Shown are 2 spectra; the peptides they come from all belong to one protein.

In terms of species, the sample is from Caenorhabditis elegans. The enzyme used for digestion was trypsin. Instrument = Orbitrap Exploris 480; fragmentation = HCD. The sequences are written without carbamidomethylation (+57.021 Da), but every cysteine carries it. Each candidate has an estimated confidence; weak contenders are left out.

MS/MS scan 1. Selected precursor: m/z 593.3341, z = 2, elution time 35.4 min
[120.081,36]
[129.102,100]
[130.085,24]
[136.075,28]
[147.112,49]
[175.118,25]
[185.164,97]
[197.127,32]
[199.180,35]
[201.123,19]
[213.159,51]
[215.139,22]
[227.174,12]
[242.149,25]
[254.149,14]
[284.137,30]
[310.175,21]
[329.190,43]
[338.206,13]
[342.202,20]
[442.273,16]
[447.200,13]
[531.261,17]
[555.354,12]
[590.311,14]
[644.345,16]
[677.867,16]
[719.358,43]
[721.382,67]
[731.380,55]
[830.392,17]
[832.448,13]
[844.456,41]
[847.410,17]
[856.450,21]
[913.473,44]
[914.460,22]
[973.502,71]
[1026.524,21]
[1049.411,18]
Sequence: VIELSLNQNR, very strong
Explained peaks:
- 175.12: y1
- 185.16: a2
- 213.16: b2
- 342.20: b3
- 531.26: y4
- 644.35: y5
- 731.38: y6
- 844.46: y7
- 973.50: y8

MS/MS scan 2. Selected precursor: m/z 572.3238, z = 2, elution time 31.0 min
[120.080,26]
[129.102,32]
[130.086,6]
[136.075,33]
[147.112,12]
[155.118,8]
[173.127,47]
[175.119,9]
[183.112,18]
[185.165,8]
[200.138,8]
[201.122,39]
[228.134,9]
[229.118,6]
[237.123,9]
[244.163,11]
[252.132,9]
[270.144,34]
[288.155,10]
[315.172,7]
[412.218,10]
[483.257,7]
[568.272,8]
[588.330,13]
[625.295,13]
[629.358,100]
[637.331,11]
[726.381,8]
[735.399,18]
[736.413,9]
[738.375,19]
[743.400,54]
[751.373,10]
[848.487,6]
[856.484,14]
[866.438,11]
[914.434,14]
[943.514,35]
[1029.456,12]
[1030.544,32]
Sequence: LSSLNPSNLAK, very strong
Explained peaks:
- 129.10: y1-H2O
- 130.09: y1-NH3
- 147.11: y1
- 173.13: a2
- 183.11: b2-H2O
- 200.14: y2-H2O
- 201.12: b2
- 228.13: internal-LN
- 270.14: b3-H2O
- 288.16: b3
- 412.22: internal-SLNP
- 483.26: internal-PSNLA
- 629.36: y6
- 726.38: y7-NH3
- 743.40: y7
- 856.48: y8
- 943.51: y9
- 1030.54: y10

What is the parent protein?
Disease resistance R13L4/SHOC-2-like LRR domain-containing protein (CELE_ZK546.2, Q23526).

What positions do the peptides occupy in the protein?
VIELSLNQNR (401-410), LSSLNPSNLAK (411-421).

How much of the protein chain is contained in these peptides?
4%, that is 21 of 485 residues.